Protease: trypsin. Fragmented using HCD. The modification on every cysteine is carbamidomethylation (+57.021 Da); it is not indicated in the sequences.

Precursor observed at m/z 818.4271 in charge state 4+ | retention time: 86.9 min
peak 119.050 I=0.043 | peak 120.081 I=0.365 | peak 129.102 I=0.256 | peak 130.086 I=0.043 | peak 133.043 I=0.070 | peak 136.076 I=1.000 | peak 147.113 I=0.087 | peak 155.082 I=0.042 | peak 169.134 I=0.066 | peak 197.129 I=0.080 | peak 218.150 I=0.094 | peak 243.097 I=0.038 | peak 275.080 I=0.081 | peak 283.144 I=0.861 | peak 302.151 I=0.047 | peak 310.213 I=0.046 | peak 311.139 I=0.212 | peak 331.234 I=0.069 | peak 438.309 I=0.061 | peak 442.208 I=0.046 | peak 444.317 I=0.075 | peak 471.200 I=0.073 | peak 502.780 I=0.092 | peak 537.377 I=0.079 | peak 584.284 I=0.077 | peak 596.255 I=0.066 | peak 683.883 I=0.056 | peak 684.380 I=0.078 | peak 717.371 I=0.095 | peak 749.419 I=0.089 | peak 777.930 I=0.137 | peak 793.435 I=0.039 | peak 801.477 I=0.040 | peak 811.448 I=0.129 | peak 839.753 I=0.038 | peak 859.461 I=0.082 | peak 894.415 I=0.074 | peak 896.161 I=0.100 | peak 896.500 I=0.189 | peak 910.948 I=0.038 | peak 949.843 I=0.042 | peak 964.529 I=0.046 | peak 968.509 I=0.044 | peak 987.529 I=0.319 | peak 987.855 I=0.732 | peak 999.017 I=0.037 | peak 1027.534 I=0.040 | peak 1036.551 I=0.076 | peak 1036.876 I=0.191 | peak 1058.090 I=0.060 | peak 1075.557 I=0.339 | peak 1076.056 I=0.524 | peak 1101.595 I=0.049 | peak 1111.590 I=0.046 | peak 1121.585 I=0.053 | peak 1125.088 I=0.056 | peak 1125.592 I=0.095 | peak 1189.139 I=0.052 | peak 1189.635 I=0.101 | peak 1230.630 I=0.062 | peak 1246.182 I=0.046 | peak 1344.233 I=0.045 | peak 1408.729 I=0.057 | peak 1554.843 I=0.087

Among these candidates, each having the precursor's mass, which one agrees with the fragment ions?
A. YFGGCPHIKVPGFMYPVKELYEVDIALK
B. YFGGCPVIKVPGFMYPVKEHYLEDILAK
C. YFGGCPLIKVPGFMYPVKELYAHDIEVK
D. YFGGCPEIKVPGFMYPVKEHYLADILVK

Answer: B (YFGGCPVIKVPGFMYPVKEHYLEDILAK). b and y ions matched in the spectrum: 8 for A, 22 for B, 7 for C and 6 for D.

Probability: 0.99
Identified fragments: y(1) (147.113); y(2) (218.150); y(3) (331.234); y(4) (444.317); y(7) (801.477); y(8) (964.529); y(9) (1101.595); y(10) (1230.630); y(13) (1554.843); y(13)(2+) (777.930); y(14)(2+) (859.461); y(18)(2+) (1075.557); y(18)(3+) (717.371); y(19)(2+) (1125.088); y(20)(2+) (1189.139); y(23)(3+) (896.161); y(25)(3+) (968.509); y(26)(3+) (987.529); y(27)(3+) (1036.551); b(2) (311.139); b(8) (894.415); b(10) (1121.585); y(1)-H2O (129.102); y(1)-NH3 (130.086); a(2) (283.144); internal-PG (155.082); internal-PV-CO (169.134); internal-PV (197.129); internal-GGC (275.080); internal-PGF (302.151); internal-PVI (310.213); internal-PVIK (438.309); internal-PVIKV (537.377); internal-PGFMY (596.255); imm. F (120.081); imm. C(cam) (133.043); imm. Y (136.076); y(23)(3+) isotope (896.500); y(26)(3+) isotope (987.855); y(27)(3+) isotope (1036.876); y(18)(2+) isotope (1076.056); y(19)(2+) isotope (1125.592); y(20)(2+) isotope (1189.635)